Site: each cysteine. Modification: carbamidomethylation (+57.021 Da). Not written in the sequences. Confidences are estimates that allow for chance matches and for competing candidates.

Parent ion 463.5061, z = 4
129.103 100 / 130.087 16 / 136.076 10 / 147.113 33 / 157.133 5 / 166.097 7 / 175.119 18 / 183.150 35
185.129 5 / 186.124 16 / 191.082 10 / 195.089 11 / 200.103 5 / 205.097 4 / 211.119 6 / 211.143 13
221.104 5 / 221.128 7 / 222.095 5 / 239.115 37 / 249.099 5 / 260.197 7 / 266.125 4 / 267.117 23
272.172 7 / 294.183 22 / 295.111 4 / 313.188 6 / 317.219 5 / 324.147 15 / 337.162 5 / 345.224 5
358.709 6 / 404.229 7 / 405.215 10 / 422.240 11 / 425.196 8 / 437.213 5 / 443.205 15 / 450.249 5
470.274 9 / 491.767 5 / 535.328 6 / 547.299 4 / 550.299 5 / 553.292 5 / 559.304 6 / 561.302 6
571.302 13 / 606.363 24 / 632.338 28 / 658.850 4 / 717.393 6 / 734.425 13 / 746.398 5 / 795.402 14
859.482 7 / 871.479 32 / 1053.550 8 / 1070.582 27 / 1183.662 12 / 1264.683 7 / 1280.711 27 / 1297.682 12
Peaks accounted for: 129.10 (y1-H2O), 130.09 (y1-NH3), 147.11 (y1), 157.13 (IA-CO internal), 183.15 (PI-CO internal), 185.13 (IA internal), 186.12 (GK internal), 200.10 (AQ internal), 205.10 (FG internal), 211.12 (a2), 211.14 (PI internal), 221.10 (b2-H2O), 239.12 (b2), 266.13 (QH internal), 294.18 (y2), 313.19 (IAQ internal), 337.16 (AQH internal), 404.23 (y3-H2O), 405.22 (y3-NH3), 422.24 (y3), 425.20 (b4-H2O), 443.21 (b4), 450.25 (IAQH internal), 470.27 (y12³⁺), 491.77 (y8-NH3²⁺), 535.33 (y4), 547.30 (PIAQH internal), 550.30 (b10-H2O²⁺), 553.29 (b5-H2O), 559.30 (b10²⁺), 571.30 (b5), 606.36 (y5), 632.34 (y11-NH3²⁺), 658.85 (b12²⁺), 717.39 (y6-NH3), 734.43 (y6), 871.48 (y7), 1053.55 (y9-NH3), 1070.58 (y9), 1183.66 (y10), 1280.71 (y11)
Peptide: HTFGKPIAQHQAIQFK (almost certain, 99%)
Precursor error: +0.1 ppm
Matched intensity: 75%
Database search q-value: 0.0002
Protein match: Acyl-CoA dehydrogenase (mmgC6, A0ABY3YV87)
Residues: 286-301
Protein's organism: Streptomyces rimosus
Measured neutral mass: 1849.995 Da

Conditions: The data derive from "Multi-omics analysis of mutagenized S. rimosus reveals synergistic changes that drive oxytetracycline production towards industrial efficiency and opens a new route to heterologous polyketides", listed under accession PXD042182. Biological source: Streptomyces rimosus subsp. rimosus. The digestion used trypsin. Instrument: Q Exactive HF. The software merged each recognised isotope cluster into one peak at charge 1.